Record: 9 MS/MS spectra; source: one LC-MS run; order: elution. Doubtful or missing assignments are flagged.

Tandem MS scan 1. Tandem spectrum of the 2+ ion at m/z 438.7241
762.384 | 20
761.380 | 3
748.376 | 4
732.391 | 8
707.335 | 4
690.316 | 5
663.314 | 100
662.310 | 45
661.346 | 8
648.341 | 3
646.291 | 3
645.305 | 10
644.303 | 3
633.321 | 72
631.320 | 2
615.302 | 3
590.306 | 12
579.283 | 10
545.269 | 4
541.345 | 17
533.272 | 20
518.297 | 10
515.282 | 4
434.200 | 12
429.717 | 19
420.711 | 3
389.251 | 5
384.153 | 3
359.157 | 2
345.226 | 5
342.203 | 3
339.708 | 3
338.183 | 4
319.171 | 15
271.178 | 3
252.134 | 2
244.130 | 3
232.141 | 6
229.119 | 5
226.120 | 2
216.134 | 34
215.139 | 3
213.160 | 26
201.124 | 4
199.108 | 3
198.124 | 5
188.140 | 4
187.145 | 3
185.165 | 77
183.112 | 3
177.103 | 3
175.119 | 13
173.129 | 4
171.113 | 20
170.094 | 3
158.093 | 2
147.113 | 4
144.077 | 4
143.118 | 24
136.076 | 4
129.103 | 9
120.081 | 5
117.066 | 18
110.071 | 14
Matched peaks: 158.093 (y1-NH3) | 175.119 (y1) | 232.141 (y2) | 345.226 (y3) | 384.153 (b5-NH3) | 429.717 (p-H2O++) | 590.306 (y6) | 645.305 (b7) | 661.346 (y7) | 748.376 (y8)
Best match: QSAGGMLGR (prob. 80%)

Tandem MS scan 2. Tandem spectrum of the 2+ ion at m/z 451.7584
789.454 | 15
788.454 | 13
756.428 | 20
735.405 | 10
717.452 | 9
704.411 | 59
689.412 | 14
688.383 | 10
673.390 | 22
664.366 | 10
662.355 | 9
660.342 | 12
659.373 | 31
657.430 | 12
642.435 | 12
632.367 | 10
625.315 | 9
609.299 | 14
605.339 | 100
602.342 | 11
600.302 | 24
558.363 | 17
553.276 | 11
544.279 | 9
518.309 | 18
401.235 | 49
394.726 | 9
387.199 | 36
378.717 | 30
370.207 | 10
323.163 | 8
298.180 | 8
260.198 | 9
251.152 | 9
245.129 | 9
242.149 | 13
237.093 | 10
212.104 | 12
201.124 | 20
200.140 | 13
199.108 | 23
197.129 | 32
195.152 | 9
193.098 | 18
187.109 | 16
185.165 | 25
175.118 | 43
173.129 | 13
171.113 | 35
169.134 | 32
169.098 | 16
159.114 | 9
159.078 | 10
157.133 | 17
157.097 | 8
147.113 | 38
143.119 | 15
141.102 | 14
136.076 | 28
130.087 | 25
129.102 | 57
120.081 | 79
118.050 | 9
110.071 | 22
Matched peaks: 120.081 (Imm-F) | 171.113 (a2) | 175.118 (y1) | 199.108 (b2) | 298.180 (b3) | 401.235 (y7++) | 518.309 (y4) | 605.339 (y5) | 704.411 (y6)
Best match: TPVSFPVR (prob. 75%)

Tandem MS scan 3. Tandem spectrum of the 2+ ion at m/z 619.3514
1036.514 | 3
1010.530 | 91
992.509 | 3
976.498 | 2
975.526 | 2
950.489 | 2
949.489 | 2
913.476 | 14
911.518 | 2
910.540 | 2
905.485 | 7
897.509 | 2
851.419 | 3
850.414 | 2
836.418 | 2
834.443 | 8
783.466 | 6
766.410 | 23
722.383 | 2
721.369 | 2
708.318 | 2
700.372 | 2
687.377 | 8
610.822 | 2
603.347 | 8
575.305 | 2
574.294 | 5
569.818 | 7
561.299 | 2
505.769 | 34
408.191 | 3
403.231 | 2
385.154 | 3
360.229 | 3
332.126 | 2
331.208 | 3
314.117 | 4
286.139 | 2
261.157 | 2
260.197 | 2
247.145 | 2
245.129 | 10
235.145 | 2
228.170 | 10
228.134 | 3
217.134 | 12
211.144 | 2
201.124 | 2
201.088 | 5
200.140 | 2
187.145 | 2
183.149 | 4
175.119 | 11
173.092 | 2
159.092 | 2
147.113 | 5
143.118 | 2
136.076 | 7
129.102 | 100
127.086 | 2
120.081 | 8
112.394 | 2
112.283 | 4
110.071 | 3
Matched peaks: 120.081 (Imm-F) | 136.076 (Imm-Y) | 175.119 (y1) | 201.124 (internal-SL) | 211.144 (b2-NH3) | 217.134 (internal-PF-CO) | 228.170 (b2) | 245.129 (internal-PF) | 403.231 (y3) | 408.191 (internal-PFY) | 505.769 (y8++) | 561.299 (y9-NH3++) | 569.818 (y9++) | 603.347 (y5) | 722.383 (b6) | 766.410 (y6) | 913.476 (y7) | 992.509 (y8-H2O) | 1010.530 (y8)
Best match: VKPFYSLLDR (prob. 99%)
Chemical formula: C59H92N14O15
Bond coverage: 8 of 9
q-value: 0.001

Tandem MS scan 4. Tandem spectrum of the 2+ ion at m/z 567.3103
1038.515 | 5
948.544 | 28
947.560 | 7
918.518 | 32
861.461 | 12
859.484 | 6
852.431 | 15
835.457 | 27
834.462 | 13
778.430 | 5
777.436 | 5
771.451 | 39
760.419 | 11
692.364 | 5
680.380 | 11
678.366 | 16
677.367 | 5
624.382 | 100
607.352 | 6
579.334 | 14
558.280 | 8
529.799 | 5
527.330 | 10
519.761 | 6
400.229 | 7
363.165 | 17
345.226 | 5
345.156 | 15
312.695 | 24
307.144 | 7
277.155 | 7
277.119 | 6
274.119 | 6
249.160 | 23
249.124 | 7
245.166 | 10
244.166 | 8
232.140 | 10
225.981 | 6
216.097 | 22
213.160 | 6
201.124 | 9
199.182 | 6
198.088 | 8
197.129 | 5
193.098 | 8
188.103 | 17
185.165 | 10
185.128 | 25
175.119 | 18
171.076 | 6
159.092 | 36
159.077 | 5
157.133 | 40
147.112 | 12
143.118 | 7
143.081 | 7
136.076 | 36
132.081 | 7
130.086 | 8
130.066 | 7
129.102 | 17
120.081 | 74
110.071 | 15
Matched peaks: 120.081 (Imm-F) | 175.119 (y1) | 188.103 (a2) | 197.129 (internal-PV) | 198.088 (b2-H2O) | 216.097 (b2) | 232.140 (y2) | 249.124 (internal-TF) | 312.695 (y6++) | 345.156 (b3-H2O) | 363.165 (b3) | 527.330 (y5) | 607.352 (y6-NH3) | 624.382 (y6) | 771.451 (y7) | 918.518 (y8)
Best match: NTFFPPVVGR (prob. 95%)
Chemical formula: C54H80N14O13
Bond coverage: 6 of 9
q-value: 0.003

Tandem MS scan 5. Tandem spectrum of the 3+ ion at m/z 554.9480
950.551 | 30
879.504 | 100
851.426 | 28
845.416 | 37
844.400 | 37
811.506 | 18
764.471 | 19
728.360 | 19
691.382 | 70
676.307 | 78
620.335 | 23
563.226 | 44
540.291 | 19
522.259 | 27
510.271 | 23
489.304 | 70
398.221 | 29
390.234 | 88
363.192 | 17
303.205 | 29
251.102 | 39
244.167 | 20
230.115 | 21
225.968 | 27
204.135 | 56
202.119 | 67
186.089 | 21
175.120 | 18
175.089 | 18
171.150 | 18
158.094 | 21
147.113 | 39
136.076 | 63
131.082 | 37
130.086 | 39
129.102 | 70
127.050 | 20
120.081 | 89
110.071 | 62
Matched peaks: none
Best match: no confident match

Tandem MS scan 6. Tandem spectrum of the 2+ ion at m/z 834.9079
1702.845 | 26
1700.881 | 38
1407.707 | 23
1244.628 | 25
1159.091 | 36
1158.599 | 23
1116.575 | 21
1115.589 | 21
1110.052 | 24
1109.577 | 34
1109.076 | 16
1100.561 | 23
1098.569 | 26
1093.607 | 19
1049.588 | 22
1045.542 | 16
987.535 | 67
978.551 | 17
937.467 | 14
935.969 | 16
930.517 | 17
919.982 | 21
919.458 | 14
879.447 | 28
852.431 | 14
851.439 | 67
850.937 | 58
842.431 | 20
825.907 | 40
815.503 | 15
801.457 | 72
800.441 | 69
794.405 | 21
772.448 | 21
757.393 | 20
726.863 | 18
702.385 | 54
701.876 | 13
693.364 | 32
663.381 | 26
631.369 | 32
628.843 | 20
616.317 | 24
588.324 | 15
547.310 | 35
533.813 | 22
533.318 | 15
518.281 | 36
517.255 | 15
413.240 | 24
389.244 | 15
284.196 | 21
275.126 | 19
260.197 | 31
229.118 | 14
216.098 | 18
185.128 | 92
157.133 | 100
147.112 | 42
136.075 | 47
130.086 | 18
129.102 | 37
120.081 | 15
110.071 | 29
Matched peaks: 129.102 (y1-H2O) | 130.086 (y1-NH3) | 136.075 (Imm-Y) | 147.112 (y1) | 518.281 (y4) | 631.369 (y5) | 825.907 (p-H2O++) | 978.551 (y8) | 1049.588 (y9)
Best match: QGADTM[+15.9949]AYIALLEEK (prob. 80%)

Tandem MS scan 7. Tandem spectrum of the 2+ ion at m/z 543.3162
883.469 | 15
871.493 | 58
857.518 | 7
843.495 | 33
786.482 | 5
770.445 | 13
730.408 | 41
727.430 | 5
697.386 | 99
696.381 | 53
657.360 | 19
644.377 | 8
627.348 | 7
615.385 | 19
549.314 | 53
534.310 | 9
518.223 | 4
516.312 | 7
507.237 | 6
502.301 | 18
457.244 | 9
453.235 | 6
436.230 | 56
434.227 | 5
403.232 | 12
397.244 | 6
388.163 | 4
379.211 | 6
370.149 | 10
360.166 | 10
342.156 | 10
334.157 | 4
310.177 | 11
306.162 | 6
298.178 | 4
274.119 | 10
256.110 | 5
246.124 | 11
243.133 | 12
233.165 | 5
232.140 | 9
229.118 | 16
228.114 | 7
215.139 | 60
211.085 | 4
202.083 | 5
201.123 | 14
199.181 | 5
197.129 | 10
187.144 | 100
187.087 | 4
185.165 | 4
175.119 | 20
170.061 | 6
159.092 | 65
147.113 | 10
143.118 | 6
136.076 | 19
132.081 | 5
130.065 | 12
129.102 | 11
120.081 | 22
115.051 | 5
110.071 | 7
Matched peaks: 120.081 (Imm-F) | 129.102 (y1-H2O) | 136.076 (Imm-Y) | 147.113 (y1) | 187.144 (a2) | 197.129 (b2-H2O) | 215.139 (b2) | 298.178 (b3-H2O) | 310.177 (y2) | 457.244 (y3) | 534.310 (p-H2O++) | 657.360 (y5) | 770.445 (y6) | 871.493 (y7)
Best match: TLTLSLFYK (prob. 95%)
Chemical formula: C53H84N10O14
Bond coverage: 6 of 8
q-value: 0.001
Likely interfering peptide: GGSWFLGFGR (2+), giving 115.051 (b2) | 175.119 (y1) | 202.083 (b3) | 232.140 (y2) | 379.211 (y3) | 388.163 (b4) | 436.230 (y4) | 549.314 (y5) | 696.381 (y6)

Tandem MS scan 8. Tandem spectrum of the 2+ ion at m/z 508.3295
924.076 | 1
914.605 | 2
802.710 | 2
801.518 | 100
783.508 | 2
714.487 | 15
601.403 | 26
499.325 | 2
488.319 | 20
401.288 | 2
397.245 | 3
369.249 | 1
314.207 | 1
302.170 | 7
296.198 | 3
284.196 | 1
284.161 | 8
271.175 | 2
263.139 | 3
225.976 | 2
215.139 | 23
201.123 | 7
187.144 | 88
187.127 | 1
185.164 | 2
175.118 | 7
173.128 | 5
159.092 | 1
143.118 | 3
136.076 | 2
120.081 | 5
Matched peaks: 173.128 (internal-LS-CO) | 175.118 (y1) | 187.144 (a2) | 201.123 (internal-LS) | 215.139 (b2) | 271.175 (y2-NH3) | 284.161 (b3-H2O) | 296.198 (internal-LSL-H2O) | 302.170 (b3) | 314.207 (internal-LSL) | 397.245 (b4-H2O) | 401.288 (y3) | 488.319 (y4) | 499.325 (p-H2O++) | 601.403 (y5) | 714.487 (y6) | 783.508 (y7-H2O) | 801.518 (y7) | 914.605 (y8)
Best match: TLSLLSLLR (prob. 98%)
Chemical formula: C46H86N12O13
Bond coverage: 7 of 8
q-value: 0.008

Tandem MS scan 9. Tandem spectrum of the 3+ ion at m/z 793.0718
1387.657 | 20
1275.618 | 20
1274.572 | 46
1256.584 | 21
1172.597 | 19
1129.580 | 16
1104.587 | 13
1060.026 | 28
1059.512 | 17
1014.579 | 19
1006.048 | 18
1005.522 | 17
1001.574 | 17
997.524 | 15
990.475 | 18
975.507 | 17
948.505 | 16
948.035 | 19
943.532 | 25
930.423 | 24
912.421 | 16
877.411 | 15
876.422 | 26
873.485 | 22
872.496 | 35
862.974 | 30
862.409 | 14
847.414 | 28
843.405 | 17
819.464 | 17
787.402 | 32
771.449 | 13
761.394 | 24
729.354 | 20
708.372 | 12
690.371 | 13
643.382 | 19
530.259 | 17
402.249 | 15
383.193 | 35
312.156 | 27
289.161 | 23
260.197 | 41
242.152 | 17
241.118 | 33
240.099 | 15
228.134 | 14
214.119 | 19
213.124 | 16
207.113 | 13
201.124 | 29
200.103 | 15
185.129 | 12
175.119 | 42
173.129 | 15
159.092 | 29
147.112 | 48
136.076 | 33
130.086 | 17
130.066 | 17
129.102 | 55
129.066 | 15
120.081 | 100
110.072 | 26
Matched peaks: 110.072 (Imm-H) | 129.102 (y1-H2O) | 130.086 (y1-NH3) | 147.112 (y1) | 240.099 (b2) | 260.197 (y2) | 787.402 (p-NH3+++) | 819.464 (y14++) | 847.414 (y7) | 862.974 (y15++) | 948.035 (y17++) | 975.507 (y8) | 990.475 (b9) | 1005.522 (y18++) | 1059.512 (b19++)
Best match: [-17.0265]-QQQDGLSHLISVIKDDLEDIK (prob. 70%)

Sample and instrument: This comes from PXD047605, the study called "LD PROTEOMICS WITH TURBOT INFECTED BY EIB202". Species sampled: Scophthalmus maximus. Digestion protease: trypsin. MS instrument: Q Exactive HF | fragmentation: HCD.